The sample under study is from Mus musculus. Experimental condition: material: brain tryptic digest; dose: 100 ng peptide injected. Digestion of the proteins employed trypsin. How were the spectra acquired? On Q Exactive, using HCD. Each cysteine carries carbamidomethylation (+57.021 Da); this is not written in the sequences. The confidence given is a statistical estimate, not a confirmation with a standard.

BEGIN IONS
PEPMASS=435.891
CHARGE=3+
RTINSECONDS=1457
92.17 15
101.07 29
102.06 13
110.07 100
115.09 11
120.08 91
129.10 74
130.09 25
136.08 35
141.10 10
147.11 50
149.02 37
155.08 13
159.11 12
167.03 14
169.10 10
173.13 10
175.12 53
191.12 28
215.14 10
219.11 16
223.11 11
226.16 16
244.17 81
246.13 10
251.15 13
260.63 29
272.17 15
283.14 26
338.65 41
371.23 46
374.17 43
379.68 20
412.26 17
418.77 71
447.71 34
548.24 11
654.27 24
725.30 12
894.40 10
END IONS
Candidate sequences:
1. HLCHQAFPAPK [99%]
Monoisotopic mass: 1304.6448 Da | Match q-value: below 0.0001 | From protein: Atlastin-1 (Atl1, Q8BH66) | Position in protein: 536-546 | Organism: Mus musculus | Residues whose order the peaks leave open: H1-L2, C3-H4, P8-A9
Ions assigned:
  110.07 imm. H
  120.08 imm. F
  244.17 y2+
  129.10 y1-H2O+
  147.11 y1+
  374.17 b6++
  338.65 b5++
  447.71 b7++
  101.07 imm. Q
  191.12 int AF-CO
  130.09 y1-NH3+
  412.26 y4+
  219.11 int AF
  226.16 y2-H2O+
  251.15 b2+
  548.24 b4+
  894.40 b7+
  141.10 int PA-CO
  169.10 int PA